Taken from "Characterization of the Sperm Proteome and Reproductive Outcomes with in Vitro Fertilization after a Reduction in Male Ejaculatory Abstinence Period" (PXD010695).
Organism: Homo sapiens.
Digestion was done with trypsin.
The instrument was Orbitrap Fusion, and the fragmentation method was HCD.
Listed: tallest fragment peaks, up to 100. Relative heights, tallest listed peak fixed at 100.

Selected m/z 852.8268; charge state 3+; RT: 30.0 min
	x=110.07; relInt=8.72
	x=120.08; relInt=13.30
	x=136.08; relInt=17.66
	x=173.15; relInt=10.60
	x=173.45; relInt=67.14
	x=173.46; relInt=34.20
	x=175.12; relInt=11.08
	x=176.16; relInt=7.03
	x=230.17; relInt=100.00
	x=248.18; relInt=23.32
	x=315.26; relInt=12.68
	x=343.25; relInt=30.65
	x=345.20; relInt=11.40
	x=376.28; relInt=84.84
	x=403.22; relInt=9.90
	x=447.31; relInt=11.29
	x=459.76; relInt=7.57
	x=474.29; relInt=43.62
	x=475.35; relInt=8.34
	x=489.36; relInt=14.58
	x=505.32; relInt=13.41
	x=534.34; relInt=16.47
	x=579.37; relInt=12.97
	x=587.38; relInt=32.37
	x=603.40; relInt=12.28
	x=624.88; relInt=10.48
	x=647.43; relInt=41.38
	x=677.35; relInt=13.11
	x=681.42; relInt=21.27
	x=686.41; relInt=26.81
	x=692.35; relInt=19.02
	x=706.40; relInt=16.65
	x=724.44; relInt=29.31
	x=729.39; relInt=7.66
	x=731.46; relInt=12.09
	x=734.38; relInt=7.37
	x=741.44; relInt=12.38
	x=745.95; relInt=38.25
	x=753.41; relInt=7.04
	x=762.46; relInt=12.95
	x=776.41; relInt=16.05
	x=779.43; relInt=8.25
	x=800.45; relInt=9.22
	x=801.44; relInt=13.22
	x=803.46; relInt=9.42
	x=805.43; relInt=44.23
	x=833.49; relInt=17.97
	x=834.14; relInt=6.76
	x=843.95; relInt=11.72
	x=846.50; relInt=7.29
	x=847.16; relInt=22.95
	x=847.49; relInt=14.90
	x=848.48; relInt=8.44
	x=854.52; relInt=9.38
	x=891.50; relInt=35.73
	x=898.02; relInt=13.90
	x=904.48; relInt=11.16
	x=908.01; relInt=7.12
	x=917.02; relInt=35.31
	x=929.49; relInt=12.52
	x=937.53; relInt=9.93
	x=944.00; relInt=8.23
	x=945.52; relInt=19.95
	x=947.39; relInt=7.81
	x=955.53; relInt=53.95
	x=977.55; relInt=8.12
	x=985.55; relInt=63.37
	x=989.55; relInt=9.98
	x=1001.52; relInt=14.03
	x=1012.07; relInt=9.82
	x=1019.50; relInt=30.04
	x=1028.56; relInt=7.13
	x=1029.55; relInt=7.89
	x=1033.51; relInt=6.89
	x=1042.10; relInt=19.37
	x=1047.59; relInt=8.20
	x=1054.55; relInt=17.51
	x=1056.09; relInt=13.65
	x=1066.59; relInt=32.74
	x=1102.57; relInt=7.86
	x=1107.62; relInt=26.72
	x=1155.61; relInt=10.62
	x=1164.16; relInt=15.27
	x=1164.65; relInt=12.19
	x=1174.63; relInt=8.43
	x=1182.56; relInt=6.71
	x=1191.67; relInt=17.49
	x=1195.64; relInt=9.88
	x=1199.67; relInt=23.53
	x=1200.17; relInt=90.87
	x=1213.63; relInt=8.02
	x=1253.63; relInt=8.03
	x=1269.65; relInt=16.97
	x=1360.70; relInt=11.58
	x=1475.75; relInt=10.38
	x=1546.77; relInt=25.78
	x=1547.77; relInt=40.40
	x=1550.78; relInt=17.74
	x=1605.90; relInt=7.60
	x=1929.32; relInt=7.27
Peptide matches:
  (tmt)-IMIHQVDELK(tmt)EDISAK(tmt), probability 99%
Modifications: a TMT 6/10/11-plex tag on the N-terminus, a TMT 6/10/11-plex tag on K10 and a TMT 6/10/11-plex tag on K16
Elemental formula: C105[13C]12H197N24[15N]3O33S
Error: -0.6 ppm
Share of listed intensity explained: 44%
Cleavages seen: 14 of 15
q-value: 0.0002
Protein: Cilia- and flagella-associated protein 58 (CFAP58, Q5T655)
Residues: 521-536
Species: Homo sapiens
Precursor neutral mass: 2555.459 Da
Residues the ladder does not order: Q5-V6
What each peak is:
- cleaved tag, 230.17
- y1, 376.28
- y13++, 985.55
- b12++, 955.53
- b2, 474.29
- y4, 647.43
- y9++, 745.95
- y6, 891.50
- y12++, 917.02
- b7, 1066.59
- b3, 587.38
- b1, 343.25
- b4, 724.44
- y15++, 1107.62
- p-NH3+++, 847.16
- y8++, 681.42
- y14++, 1042.10
- b10++, 833.49
- y3, 534.34
- b11++, 898.02
- y5, 762.46
- a1, 315.26
- y2, 447.31
- y7++, 624.88
- b8, 1195.64
- b13++, 1012.07
- y10++, 803.46
- Imm-H, 110.07
- y10, 1605.90
- y12-H2O++, 908.01
Probable second peptide in the scan: (tmt)-DFGGAVQDYFK(tmt) (2+), giving b5 677.35, y3 686.41, b6 776.41, y4 801.44, b7 904.48, y5 929.49, b8 1019.50, y6 1028.56, b9 1182.56, y10 1360.70